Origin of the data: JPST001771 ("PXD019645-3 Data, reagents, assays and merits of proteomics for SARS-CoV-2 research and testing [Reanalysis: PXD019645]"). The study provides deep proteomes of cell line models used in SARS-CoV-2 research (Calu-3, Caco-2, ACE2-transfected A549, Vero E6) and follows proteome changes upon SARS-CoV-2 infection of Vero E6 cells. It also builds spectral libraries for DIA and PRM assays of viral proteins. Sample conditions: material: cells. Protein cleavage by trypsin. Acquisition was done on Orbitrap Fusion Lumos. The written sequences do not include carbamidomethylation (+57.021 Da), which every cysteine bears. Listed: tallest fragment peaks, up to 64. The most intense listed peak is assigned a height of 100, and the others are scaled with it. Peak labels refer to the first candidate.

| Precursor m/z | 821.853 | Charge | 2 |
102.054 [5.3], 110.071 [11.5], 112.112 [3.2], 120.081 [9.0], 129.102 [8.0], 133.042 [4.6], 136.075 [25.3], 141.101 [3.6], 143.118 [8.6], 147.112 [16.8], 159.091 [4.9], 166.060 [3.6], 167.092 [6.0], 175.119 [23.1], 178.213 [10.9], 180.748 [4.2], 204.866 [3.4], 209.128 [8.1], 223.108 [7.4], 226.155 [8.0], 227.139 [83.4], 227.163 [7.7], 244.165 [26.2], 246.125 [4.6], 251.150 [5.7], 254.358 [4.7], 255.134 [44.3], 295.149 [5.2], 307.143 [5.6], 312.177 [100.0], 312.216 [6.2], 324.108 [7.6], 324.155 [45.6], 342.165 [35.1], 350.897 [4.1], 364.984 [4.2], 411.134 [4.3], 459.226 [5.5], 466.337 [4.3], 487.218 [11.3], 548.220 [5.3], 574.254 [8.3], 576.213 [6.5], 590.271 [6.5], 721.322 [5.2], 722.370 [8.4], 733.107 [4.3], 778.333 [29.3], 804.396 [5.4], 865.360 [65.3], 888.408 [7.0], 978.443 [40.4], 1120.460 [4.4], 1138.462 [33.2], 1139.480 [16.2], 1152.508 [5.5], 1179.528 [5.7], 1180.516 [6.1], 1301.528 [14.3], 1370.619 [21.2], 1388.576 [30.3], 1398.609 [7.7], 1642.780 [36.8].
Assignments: {"147.112": "y1", "307.143": "y2", "778.333": "b7", "865.360": "b8", "978.443": "b9", "129.102": "y1-H2O", "102.054": "imm. E", "133.042": "imm. C(cam)"}
What it could be: {"(ac)-ETSSMLSSLNDECK": "fairly high"}
PTMs: acetylation on the N-terminus | Elemental formula: C64H107N17O29S2 | Theoretical neutral mass: 1641.6862 Da | Bonds covered: 5 of 13